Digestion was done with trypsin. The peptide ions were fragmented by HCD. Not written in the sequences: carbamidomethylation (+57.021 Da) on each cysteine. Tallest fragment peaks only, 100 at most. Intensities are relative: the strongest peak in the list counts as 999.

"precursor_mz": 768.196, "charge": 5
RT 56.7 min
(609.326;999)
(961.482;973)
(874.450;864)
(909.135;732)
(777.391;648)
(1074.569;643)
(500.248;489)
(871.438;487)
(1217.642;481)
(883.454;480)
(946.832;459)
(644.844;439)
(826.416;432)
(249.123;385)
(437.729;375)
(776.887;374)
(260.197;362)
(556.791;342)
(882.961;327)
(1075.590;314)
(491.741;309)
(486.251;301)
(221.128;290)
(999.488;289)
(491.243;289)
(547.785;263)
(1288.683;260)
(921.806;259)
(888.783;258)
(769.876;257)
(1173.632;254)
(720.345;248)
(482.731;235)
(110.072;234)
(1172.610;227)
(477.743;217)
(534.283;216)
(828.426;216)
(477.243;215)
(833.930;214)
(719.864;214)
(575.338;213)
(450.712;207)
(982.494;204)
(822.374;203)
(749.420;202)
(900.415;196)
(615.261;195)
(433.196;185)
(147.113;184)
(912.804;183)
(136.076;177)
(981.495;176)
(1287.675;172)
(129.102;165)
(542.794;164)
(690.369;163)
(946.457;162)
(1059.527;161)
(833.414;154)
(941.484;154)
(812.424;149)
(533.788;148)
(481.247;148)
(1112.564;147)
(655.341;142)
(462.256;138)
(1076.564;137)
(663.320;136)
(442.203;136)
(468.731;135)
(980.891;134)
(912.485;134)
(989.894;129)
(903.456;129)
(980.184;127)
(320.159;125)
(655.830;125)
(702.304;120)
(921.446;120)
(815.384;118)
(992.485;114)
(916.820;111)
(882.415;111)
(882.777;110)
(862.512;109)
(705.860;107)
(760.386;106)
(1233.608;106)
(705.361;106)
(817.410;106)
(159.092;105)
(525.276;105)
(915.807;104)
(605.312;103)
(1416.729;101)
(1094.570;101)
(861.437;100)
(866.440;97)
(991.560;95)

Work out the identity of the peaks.
147.11 = y1, 260.20 = y2, 462.26 = y4, 575.34 = y5, 690.37 = y6, 777.39 = y7, 874.45 = y8, 437.73 = y8++, 961.48 = y9, 481.25 = y9++, 1074.57 = y10, 1173.63 = y11, 1287.68 = y12, 1416.73 = y13, 833.93 = y15++, 871.44 = y23+++, 909.14 = y24+++, 946.83 = y25+++, 900.42 = b7, 450.71 = b7++, 999.49 = b8, 500.25 = b8++, 1112.56 = b9, 556.79 = b9++, 828.43 = b14++, 888.78 = b22+++, 921.81 = b23+++, 129.10 = y1-H2O, 1233.61 = y22-NH3++, 477.24 = b4-NH3, 605.31 = b5-H2O, 882.42 = b7-H2O, 442.20 = b7-NH3++, 491.24 = b8-H2O++, 491.74 = b8-NH3++, 1094.57 = b9-H2O, 547.79 = b9-H2O++, 719.86 = b12-NH3++, 615.26 = internal-PSDLSD, 110.07 = H immonium, 136.08 = Y immonium, 1288.68 = y12 M+1

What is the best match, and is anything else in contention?
#1 EKVHEYNVLLETLSRTEEIHENVISPSDLSDIK	firm

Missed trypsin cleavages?
The number of missed sites is 2: after K2 and R15.

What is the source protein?
Alpha-2-macroglobulin receptor-associated protein (LRPAP1, P30533), residues 181 to 213.

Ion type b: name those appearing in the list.
b7, b8, b9, b14, b22 and b23.

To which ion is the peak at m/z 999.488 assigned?
m/z 999.488 is identified as b8, representing the first 8 residues (EKVHEYNV), charge 1+.